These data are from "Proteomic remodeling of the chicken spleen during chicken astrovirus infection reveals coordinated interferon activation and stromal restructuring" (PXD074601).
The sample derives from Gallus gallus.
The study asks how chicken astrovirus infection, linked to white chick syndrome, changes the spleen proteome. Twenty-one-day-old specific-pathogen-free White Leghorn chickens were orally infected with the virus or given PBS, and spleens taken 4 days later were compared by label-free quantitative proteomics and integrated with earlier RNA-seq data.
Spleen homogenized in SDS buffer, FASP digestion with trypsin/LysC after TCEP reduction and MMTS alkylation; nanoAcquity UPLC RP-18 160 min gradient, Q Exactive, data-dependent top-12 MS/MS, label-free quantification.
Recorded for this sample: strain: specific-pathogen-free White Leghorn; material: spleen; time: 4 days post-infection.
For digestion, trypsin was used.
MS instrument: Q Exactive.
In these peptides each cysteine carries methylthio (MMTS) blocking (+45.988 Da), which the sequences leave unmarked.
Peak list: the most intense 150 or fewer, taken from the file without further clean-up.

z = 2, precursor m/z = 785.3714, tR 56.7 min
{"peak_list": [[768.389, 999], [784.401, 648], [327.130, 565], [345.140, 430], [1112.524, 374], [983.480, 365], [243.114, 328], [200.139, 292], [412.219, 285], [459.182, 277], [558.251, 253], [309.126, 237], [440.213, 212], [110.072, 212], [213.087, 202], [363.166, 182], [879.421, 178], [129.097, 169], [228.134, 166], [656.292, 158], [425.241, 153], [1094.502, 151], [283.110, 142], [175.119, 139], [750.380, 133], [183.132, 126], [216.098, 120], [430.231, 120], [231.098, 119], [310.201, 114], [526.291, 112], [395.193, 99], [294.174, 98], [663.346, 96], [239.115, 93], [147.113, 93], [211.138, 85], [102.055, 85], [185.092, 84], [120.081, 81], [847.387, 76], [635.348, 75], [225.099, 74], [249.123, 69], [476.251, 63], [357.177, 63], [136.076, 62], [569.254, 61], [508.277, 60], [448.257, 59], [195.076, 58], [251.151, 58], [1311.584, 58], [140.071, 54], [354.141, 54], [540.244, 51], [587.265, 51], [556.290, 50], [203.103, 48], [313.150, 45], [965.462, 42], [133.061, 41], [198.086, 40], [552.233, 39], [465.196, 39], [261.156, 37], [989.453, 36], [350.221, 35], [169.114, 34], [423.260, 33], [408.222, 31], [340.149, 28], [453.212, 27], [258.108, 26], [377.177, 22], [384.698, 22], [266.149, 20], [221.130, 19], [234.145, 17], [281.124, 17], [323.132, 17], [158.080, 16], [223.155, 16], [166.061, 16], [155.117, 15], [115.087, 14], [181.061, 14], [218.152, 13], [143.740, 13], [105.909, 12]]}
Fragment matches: [(102.06, "a1"), (110.07, "Imm-H"), (198.09, "int. TN-18"), (200.14, "int. NI-28"), (203.10, "a2"), (213.09, "b2-18"), (216.10, "int. TN"), (225.10, "y2-18"), (228.13, "int. NI"), (231.10, "b2"), (239.12, "int. TH"), (313.15, "int. SQP"), (327.13, "b3-18"), (345.14, "b3"), (354.14, "int. DTH"), (357.18, "int. NIE"), (384.70, "y7^2+"), (425.24, "int. PIVD"), (440.21, "b4-18"), (453.21, "int. VDTH"), (459.18, "y4"), (526.29, "int. PIVDT"), (540.24, "y5-18"), (558.25, "y5"), (569.25, "b5-18"), (587.27, "b5"), (656.29, "b6-18"), (663.35, "int. PIVDTH"), (750.38, "y7-18"), (768.39, "y7"), (879.42, "y8-17"), (965.46, "y9-18"), (983.48, "y9"), (1094.50, "y10-18"), (1112.52, "y10")]
Best candidate: ETNIESQPIVDTHS (prob. 99%)
Modifications: none; Molecular formula: C65H104N18O27; Mass error: -2.3 ppm; Explained intensity: 59%; Peptide ends: one end was not made by the enzyme